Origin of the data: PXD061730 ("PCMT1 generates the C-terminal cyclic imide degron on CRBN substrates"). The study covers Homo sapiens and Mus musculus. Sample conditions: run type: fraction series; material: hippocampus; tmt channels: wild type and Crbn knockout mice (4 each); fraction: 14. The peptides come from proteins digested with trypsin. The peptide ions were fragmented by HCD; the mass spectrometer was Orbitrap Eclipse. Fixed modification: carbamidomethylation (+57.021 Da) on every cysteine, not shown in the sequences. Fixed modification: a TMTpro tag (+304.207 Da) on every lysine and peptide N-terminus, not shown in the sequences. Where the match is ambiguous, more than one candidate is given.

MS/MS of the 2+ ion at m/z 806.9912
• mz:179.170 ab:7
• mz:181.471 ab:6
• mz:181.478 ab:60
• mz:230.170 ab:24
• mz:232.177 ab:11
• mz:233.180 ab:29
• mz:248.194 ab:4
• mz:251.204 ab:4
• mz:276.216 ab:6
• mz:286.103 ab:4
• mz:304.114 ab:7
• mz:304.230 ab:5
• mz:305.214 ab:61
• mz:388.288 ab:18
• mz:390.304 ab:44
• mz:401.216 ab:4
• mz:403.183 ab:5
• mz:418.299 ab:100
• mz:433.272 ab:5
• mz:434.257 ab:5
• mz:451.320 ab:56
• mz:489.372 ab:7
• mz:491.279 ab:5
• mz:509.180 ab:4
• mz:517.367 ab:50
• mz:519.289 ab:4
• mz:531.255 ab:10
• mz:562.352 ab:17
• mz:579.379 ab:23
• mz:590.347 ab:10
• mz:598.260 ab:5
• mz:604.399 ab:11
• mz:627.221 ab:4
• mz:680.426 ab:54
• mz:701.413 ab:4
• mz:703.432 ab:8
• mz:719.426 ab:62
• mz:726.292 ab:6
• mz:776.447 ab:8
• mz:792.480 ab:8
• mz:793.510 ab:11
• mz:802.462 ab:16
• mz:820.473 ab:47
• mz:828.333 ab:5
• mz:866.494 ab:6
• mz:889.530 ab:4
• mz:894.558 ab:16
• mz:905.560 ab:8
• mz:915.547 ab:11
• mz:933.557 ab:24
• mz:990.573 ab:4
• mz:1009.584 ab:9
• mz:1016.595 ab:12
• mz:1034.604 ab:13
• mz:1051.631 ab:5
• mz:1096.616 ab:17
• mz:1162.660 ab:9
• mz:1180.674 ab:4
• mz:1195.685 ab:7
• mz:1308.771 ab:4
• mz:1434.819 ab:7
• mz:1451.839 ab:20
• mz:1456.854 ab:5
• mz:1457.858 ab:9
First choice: LVSDTITQK - 99%
Chemical formula: C59[13C]14H127N13[15N]4O22; Calculated monoisotopic mass: 1611.9693 Da; Precursor mass error: -0.9 ppm; Intensity explained: 69%; Backbone bonds with an ion: 8 of 8; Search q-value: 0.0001; Precursor neutral mass: 1611.968 Da
Peak annotations: y1 = 451.320; y2 = 579.379; y3 = 680.426; y4 = 793.510; y5 = 894.558; y6 = 1009.584; y7 = 1096.616; y8 = 1195.685; b1 = 418.299; b2 = 517.367; b3 = 604.399; b4 = 719.426; b5 = 820.473; b6 = 933.557; b7 = 1034.604; b8 = 1162.660; y2-NH3 = 562.352; b4-H2O = 701.413; b5-H2O = 802.462; b6-H2O = 915.547; b7-H2O = 1016.595; a1 = 390.304; a2 = 489.372; a5 = 792.480; a6 = 905.560; int. SDT-H2O = 286.103; int. SDT = 304.114; int. VSDT = 403.183; intact tag = 305.214